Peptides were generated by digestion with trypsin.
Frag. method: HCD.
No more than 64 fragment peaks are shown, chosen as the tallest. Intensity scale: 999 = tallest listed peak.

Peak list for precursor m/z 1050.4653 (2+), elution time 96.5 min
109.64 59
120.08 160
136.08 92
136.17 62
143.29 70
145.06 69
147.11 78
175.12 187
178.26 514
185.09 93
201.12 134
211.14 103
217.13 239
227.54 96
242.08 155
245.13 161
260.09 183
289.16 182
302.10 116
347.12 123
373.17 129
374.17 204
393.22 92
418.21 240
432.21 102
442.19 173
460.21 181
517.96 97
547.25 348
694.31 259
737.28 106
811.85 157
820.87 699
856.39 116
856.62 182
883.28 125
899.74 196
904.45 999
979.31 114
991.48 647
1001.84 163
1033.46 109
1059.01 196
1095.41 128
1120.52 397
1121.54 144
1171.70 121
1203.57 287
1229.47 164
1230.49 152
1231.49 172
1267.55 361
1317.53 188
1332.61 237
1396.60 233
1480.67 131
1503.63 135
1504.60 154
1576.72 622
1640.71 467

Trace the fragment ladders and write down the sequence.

Precursor: m/z 1050.4653; charge: 2+; neutral mass: 2098.916 Da.

Take water plus a proton (19.018) as the start and read the y series from the C-terminus:
y1 175.12: +156.10 = R
y2 289.16: +114.04 = N
y3 418.21: +129.05 = E
y4 547.25: +129.04 = E
y5 694.31: +147.06 = F
y7 904.45: +210.14 = a gap that may be L/I + P (this step gives no order)
y8 991.48: +87.03 = S
y9 1120.52: +129.04 = E
y10 1267.55: +147.03 = M(+15.99)
y11 1396.60: +129.05 = E
y13 1640.71: +244.11 = a gap that may be F + P, or L/I + M (this step gives no order)
The gap from the last y ion to the whole peptide (MH+) is 459.21, which corresponds to residues left unassigned

b series | from N-terminus | start H+ (1.007):
b2 145.06: +144.05 = a gap that may be G + S (this step gives no order)
b3 260.09: +115.03 = D
b4 373.17: +113.08 = L/I
b5 460.21: +87.04 = S

That gives [144.05]DLS[244.11]EM(ox)ES[210.14]FEENR; these steps do not settle the rest. L = Leu or Ile.

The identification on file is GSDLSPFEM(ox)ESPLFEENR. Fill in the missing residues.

The gap of 144.05 is GS, calculated 144.053.
The gap of 244.11 is PF, calculated 244.121.
The gap of 210.14 is PL, calculated 210.137.
Calculated mass 2098.915 Da; observed 2098.916 Da.

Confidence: 0.99
Peak annotations: [(120.08, "imm F"), (145.06, "b_2+"), (175.12, "y_1+"), (185.09, "internal SP"), (201.12, "internal LS"), (211.14, "internal PL"), (217.13, "internal PF-CO"), (242.08, "b_3-H2O+"), (245.13, "internal PF"), (260.09, "b_3+"), (289.16, "y_2+"), (373.17, "b_4+"), (374.17, "internal PFE"), (418.21, "y_3+"), (432.21, "a_5+"), (442.19, "b_5-H2O+"), (460.21, "b_5+"), (547.25, "y_4+"), (694.31, "y_5+"), (737.28, "internal PFEM(ox)ES"), (811.85, "y_13-H2O++"), (820.87, "y_13++"), (904.45, "y_7+"), (991.48, "y_8+"), (1120.52, "y_9+"), (1267.55, "y_10+"), (1332.61, "y_11-CH4SO+"), (1396.60, "y_11+"), (1576.72, "y_13-CH4SO+"), (1640.71, "y_13+")]